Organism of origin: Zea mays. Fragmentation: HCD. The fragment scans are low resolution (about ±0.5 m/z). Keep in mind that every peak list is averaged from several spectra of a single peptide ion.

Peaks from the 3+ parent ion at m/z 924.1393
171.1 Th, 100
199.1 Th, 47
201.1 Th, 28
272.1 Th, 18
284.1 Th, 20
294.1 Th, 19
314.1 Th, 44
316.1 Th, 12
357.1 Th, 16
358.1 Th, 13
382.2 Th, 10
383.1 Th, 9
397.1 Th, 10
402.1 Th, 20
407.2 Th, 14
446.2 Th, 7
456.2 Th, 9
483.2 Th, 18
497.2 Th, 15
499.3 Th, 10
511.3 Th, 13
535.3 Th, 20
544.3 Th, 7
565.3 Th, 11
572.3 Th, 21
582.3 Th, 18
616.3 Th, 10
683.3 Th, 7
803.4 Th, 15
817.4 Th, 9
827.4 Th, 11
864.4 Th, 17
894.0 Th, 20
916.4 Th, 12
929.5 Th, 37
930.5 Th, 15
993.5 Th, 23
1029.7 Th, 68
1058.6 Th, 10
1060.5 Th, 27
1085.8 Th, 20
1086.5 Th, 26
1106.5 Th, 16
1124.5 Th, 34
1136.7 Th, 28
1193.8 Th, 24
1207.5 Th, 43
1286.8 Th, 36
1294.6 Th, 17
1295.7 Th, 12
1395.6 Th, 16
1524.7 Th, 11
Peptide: VVDANTITVAFDETSTLEDVDKLFK, 99%
Order not shown by the fragments: T8-V9, F11-D12, D19-D21, F24-K25
Peak assignments: 294.1 is y2; 407.2 is y3; 535.3 is y4; 864.4 is y7; 993.5 is y8; 497.2 is y8²⁺; 1106.5 is y9; 1207.5 is y10; 1294.6 is y11; 1395.6 is y12; 1524.7 is y13; 894.0 is y15²⁺; 929.5 is y16²⁺; 1029.7 is y18²⁺; 1086.5 is y19²⁺; 1136.7 is y20²⁺; 1193.8 is y21²⁺; 1286.8 is y23²⁺; 199.1 is b2; 314.1 is b3; 499.3 is b5; 582.3 is b6-H2O; 171.1 is a2; 572.3 is a6; 357.1 is a4 or b7²⁺; 1295.7 is y11 iso1